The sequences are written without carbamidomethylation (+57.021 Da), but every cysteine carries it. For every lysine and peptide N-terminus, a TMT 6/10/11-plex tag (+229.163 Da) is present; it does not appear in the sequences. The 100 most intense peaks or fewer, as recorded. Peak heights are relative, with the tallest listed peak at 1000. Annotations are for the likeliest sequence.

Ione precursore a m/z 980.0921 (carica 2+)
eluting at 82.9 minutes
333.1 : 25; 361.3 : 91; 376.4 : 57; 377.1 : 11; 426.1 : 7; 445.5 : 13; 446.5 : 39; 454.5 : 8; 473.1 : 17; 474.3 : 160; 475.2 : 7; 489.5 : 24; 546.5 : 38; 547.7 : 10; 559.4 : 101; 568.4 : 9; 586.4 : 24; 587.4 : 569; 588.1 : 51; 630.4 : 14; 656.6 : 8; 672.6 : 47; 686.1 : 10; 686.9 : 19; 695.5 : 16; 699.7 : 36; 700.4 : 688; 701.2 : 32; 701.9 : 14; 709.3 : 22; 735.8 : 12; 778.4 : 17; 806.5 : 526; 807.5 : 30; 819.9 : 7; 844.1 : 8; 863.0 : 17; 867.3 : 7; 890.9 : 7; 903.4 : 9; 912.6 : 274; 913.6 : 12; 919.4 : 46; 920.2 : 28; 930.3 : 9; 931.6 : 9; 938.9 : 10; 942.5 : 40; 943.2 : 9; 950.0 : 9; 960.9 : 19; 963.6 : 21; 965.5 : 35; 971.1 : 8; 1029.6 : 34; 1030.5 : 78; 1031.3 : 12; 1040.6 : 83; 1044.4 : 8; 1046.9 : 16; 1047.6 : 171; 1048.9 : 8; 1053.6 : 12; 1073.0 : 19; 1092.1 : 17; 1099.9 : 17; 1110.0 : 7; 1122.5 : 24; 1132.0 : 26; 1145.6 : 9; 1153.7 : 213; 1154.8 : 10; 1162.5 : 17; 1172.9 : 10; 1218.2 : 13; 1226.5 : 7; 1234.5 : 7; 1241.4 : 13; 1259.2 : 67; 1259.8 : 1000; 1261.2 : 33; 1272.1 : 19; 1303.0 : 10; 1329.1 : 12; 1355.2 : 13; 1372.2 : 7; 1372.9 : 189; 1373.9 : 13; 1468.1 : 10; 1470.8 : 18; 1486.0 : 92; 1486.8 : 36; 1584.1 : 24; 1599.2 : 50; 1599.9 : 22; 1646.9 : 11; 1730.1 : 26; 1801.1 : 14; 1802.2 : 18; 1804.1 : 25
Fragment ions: 376.4 is y1 +K | 489.5 is y2 +L | 546.5 is y3 +G | 709.3 is y4 +Y | 806.5 is y5 +P | 1047.6 is y7 +QL | 1259.8 is y9 +PD | 1372.9 is y10 +L | 1486.0 is y11 +L | 1599.2 is y12 +L | 361.3 is b1 +M | 474.3 is b2 +L | 587.4 is b3 +L | 700.4 is b4 +L | 912.6 is b6 +PD | 1040.6 is b7 +Q | 1153.7 is b8 +L | 1584.1 is b12 | 1029.6 is y7-H2O | 333.1 is a1 | 446.5 is a2 | 559.4 is a3 | 672.6 is a4 | 475.2 is b2+i | 807.5 is y5+i | 913.6 is b6+i | 1154.8 is b8+i | 1373.9 is y10+i | 1486.8 is y11+i
Sequence: MLLLPDQLPYGLK - almost certain
PTMs: only the fixed ones | Formula: C87[13C]8H157N17[15N]2O22S | Theoretical neutral mass: 1958.1680 Da | Precursor error: +0.8 ppm | Intensity explained: 79% | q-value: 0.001 | Taxon: Mus musculus | Neutral mass: 1958.170 Da | Specificity: one end was not made by the enzyme | Residues the ladder does not order: P5-D6

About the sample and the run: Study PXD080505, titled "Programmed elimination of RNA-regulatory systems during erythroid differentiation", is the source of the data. The study covers Homo sapiens and Mus musculus. The study asks how the CTLH (GID) ubiquitin ligase complex, directed by YPEL5, eliminates RNA-regulatory proteins during late erythropoiesis. These runs are the 12 basic reversed-phase fractions of one TMT-multiplexed proteomics experiment on sorted blood reticulocytes, apparently comparing mice deficient in UBE2H or MAEA (CTLH pathway components) with controls. Experimental condition: material: sorted blood reticulocytes; method: TMT multiplexed, SPS-MS3 with FAIMS; fraction: BPRP fraction 10. The digesting enzyme was trypsin. The spectra were recorded with CID fragmentation. Low-resolution MS/MS; allow 0.5 m/z on fragment masses.